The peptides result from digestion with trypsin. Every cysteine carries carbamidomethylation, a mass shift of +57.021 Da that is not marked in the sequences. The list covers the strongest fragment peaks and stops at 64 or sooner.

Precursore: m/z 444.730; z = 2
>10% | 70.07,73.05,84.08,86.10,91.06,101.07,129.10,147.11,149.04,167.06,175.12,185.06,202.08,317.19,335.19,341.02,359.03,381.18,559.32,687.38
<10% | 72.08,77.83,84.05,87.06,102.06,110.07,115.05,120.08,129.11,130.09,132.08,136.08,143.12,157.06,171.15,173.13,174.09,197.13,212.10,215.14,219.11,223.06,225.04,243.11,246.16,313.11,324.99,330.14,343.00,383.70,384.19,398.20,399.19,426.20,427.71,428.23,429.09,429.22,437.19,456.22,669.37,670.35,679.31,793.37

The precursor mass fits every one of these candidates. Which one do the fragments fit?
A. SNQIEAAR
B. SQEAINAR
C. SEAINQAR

Candidate A. b and y ions matched in the spectrum: 7 for A, 2 for B and 2 for C.

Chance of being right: 0.99
Peak labels: 559.32 y5, 202.08 b2, 101.07 imm(Q), 86.10 imm(L/I), 317.19 y3, 687.38 y6, 175.12 y1, 335.19 y6-H2O++, 185.06 b2-NH3, 330.14 b3, 428.23 y4-H2O, 313.11 b3-NH3, 246.16 y2, 84.05 imm(E-H2O), 670.35 y6-NH3, 669.37 y6-H2O, 174.09 a2, 87.06 imm(N), 102.06 imm(E), 426.20 b4-NH3, 129.11 imm(R)